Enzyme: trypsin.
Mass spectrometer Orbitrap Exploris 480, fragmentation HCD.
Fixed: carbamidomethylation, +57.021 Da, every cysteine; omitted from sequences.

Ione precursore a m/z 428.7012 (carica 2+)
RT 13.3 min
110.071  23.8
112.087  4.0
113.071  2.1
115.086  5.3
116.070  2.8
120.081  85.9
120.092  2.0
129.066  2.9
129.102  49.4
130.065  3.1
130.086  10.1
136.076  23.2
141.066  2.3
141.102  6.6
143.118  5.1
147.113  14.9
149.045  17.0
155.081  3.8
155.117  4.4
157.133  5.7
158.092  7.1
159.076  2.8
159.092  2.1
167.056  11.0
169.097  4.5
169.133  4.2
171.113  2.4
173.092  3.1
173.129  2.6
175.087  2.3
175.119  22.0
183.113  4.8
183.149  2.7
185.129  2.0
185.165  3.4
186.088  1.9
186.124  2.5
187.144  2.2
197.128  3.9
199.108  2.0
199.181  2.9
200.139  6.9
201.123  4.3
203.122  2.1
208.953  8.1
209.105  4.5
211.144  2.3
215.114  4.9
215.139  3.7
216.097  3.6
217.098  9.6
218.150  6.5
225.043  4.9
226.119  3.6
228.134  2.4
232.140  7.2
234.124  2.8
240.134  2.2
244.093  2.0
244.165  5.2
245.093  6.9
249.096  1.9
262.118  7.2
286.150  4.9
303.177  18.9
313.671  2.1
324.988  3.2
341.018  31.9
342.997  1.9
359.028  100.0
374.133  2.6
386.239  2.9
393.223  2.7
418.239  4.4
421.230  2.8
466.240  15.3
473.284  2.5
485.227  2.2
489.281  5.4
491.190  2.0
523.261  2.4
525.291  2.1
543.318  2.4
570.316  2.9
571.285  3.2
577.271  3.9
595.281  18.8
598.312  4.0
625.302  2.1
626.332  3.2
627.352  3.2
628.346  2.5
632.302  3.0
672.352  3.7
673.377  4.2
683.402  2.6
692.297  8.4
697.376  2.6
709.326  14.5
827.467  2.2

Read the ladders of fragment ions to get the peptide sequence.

The precursor, m/z 428.7012 with charge state 2+, has neutral mass 855.388 Da.

From the C-terminus, the y series, with water plus one proton (19.018) as its origin:
y1 175.119: +156.101 = R
y2 232.140: +57.021 = G
y3 303.177: +71.037 = A
y4 466.240: +163.063 = Y
y5 595.281: +129.041 = E
y6 709.326: +114.045 = N
MH+ minus the last y ion: 147.07 = F

Peptide match FNEYAGR; calc. mass 855.388 Da.

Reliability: 99%
Assigned peaks: 120.081 = imm. F, 136.076 = imm. Y, 175.119 = y1, 303.177 = y3, 595.281 = y5, 466.240 = y4, 709.326 = y6, 692.297 = y6-NH3, 262.118 = b2, 232.140 = y2, 158.092 = y1-NH3, 245.093 = b2-NH3, 215.114 = y2-NH3, 286.150 = y3-NH3, 112.087 = imm. R-NH3, 577.271 = y5-H2O, 234.124 = a2, 374.133 = b3-NH3